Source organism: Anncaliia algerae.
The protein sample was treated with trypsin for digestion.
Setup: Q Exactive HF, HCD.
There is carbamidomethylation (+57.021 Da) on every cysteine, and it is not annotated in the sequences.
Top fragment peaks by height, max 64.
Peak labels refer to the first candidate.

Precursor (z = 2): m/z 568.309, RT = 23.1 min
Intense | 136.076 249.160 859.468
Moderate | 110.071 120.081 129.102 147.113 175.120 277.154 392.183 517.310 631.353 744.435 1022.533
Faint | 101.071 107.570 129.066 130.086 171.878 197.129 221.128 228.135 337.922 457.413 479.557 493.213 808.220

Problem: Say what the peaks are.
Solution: 175.120 = y1, 517.310 = y4, 631.353 = y5, 744.435 = y6, 859.468 = y7, 1022.533 = y8, 277.154 = b2, 392.183 = b3, 249.160 = a2, 228.135 = int(LN), 101.071 = Q immonium, 136.076 = Y immonium

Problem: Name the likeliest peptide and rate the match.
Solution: LYDLNTQIR (near certain, 99%)

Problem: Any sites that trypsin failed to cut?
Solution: None.

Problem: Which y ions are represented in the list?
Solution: y1, y4, y5, y6, y7 and y8.